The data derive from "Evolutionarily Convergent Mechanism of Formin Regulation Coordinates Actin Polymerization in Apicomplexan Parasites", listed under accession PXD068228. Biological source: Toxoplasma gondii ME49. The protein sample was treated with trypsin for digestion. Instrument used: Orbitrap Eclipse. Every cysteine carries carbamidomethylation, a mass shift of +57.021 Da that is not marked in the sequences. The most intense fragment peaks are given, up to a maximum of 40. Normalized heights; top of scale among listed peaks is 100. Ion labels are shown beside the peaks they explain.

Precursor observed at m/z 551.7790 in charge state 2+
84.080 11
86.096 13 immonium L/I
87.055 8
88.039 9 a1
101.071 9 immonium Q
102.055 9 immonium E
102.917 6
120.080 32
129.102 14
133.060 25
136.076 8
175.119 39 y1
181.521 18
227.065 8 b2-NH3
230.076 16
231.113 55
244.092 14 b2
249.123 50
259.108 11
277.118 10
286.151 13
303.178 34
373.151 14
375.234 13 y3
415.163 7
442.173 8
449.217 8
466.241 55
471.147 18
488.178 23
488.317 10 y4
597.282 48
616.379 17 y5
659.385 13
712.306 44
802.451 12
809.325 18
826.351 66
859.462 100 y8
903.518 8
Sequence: DQGGEQLSLR, 0.99
Mods: none
Calculated monoisotopic mass: 1101.5415 Da
Mass error: +1.8 ppm
Bond coverage: 5 of 9
Protein's organism: Toxoplasma gondii
Order taken from the database: D1-Q2, G3-E5, S8-L9
Likely also present: EFNDMYQR, 2+, precursor 551.74. Ions: 277.118 b2; 303.178 y2; 466.241 y3; 597.282 y4; 712.306 y5; 826.351 y6